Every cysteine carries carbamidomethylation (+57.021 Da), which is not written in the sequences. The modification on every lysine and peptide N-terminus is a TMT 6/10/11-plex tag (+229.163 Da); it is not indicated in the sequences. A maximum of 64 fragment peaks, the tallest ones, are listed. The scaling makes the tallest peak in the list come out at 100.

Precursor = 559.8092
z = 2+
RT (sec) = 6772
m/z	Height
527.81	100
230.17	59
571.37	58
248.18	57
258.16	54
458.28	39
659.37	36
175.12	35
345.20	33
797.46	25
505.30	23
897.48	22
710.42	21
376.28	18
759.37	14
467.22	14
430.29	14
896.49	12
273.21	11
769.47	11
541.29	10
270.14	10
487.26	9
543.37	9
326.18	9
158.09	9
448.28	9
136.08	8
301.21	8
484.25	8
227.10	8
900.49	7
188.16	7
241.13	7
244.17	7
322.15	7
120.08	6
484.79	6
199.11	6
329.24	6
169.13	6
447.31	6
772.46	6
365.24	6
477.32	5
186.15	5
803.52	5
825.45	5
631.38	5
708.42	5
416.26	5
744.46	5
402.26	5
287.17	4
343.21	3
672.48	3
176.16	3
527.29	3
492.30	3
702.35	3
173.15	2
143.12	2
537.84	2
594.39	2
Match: DLLPEM(+15.99)R
Est. probability: 0.95
Mods: oxidation on M6
Formula: C45[13C]4H84N11[15N]O15S
Monoisotopic mass: 1117.6004 Da
Bonds covered: 5 of 6
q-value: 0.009
Organism: Homo sapiens
Assignments:
| m/z | ion |
|---|---|
| 158.09 | y1-17 |
| 175.12 | y1 |
| 230.17 | intact tag |
| 258.16 | y2-64 |
| 322.15 | y2 |
| 345.20 | b1 |
| 430.29 | a2 |
| 458.28 | b2 |
| 484.25 | y4-64 |
| 527.81 | precursor-64(2+) |
| 543.37 | a3 |
| 571.37 | b3 |
| 710.42 | y6-64 |
| 769.47 | a5 |
| 797.46 | b5 |

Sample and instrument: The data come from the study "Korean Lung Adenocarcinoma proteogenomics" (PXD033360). In terms of species, the sample is from Homo sapiens. The peptides result from digestion with trypsin. Acquisition: HCD on Q Exactive.